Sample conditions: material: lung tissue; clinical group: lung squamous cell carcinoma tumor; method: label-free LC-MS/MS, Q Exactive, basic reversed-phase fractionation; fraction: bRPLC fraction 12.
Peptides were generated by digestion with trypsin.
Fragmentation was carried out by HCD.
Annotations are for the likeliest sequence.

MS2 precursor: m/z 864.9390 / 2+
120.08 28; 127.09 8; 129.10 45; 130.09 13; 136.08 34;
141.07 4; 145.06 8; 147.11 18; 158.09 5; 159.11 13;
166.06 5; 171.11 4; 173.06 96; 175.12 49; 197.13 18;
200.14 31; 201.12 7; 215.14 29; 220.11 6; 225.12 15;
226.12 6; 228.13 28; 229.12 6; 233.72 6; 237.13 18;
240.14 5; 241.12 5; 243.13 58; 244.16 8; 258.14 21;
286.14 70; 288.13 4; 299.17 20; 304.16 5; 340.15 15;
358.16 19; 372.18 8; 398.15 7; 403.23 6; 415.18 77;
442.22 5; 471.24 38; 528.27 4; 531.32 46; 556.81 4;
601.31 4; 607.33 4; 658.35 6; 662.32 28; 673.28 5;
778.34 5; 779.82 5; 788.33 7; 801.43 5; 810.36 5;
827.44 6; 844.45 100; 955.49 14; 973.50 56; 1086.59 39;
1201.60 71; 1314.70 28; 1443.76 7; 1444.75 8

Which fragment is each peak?
y1 +R (175.12), y2 +E (304.16), y3 +V (403.23), y4 +K (531.32), y7 +PTD (844.45), y8 +E (973.50), y9 +I (1086.59), y10 +D (1201.60), y10^2 (601.31), b1 +[+43.0058]-E (173.06), b2 +I (286.14), b3 +E (415.18), b4 +I (528.27), y1-17 (158.09), y8-18 (955.49), a1 (145.06), a2 (258.14), internal ID-28 (201.12), internal IE-28 (215.14), internal IE-18 (225.12), internal ID (229.12), internal IE (243.13), internal EID-18 (340.15), internal EID (358.16)

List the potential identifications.
[+43.0058]-EIEIDIEPTDKVER [secure, 99%]

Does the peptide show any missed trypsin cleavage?
Uncut after K11; total 1.

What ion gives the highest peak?
The ion y7 gives the peak at m/z 844.45; it corresponds to the last 7 residues (PTDKVER), charge 1+.